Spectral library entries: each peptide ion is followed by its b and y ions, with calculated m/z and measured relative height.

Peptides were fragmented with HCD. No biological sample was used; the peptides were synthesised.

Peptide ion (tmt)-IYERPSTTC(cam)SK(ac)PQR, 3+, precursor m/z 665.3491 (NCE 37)
175.119[959] y1
343.254[360] b1
396.234[569] b4^2
400.230[689] y3
409.203[60] y6^2
506.318[330] b2
570.336[210] y4
635.360[460] b3
657.368[390] y5
669.340[100] b9^2
680.344[370] y11^2
712.856[440] b10^2
744.865[70] y12^2
797.908[999] b11^2
817.398[420] y6
826.396[440] y13^2
910.464[440] b13^2
918.446[919] y7
1019.494[130] y8
1106.526[120] y9
1203.579[619] y10

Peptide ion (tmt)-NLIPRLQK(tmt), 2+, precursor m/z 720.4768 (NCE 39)
344.213[989] b1
376.276[250] y1
412.271[50] b5^2
435.790[40] y5^2
457.297[999] b2
504.334[110] y2
570.381[579] b3
617.418[120] y3
823.535[40] b5
870.572[120] y5
936.619[20] b6
983.656[30] y6
1096.740[30] y7

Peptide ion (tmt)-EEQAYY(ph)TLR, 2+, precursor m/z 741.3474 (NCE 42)
175.119[999] y1
288.203[190] y2
359.213[440] b1
389.251[90] y3
488.255[410] b2
616.314[549] b3
632.280[70] y4
687.351[869] b4
795.344[90] y5
850.414[470] b5
866.381[130] y6
1093.444[110] b6
1123.482[50] y8
1194.492[20] b7
1307.576[80] b8